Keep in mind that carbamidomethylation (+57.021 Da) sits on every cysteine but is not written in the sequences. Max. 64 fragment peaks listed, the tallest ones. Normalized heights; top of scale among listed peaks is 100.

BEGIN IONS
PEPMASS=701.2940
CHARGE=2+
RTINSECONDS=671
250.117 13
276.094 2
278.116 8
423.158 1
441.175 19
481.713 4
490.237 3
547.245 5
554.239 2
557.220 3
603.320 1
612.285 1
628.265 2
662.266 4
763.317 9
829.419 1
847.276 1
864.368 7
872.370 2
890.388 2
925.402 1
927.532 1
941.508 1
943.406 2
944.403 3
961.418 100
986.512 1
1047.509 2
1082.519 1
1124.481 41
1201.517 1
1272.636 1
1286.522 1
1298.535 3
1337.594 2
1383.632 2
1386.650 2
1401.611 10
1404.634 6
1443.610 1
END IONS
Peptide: NYYPTTDGREDA (99%)
Chemical formula: C59H84N16O24
Precursor error: -7.8 ppm
Cleavages seen: 6 of 11
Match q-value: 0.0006
Ion assignments:
y9 961.418
y10 1124.481
b3 441.175
a2 250.117
y7 763.317
b2 278.116
y8 864.368
y5 547.245
y6 662.266
y9-H2O 943.406

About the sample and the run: The peptides come from proteins digested with trypsin. Spectra from timsTOF Pro.